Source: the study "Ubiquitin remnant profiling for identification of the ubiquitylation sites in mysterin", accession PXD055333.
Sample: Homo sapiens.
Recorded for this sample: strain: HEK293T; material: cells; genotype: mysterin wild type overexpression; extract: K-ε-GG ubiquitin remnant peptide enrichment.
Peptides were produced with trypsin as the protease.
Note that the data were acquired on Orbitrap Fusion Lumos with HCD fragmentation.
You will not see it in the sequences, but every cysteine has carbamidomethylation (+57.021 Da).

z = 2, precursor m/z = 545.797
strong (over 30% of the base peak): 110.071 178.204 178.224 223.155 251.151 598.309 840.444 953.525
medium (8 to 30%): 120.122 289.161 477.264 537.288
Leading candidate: HLK[+114.0429]ATHGGR (confident)
Chemical formula: C45H75N19O13 | Intensity explained: 68% | Bond coverage: 4 of 8 | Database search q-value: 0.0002 | From protein: Adenine phosphoribosyltransferase (APRT, P07741) | Residues: 49-57 | Organism: Homo sapiens | Order taken from the database: A4-H6, G7-R9
Identified fragments:
imm(H) 110.071
a2 223.155
b2 251.151
y3 289.161
y8(2+) 477.264
precursor-NH3(2+) 537.288
y6 598.309
y7 840.444
y8 953.525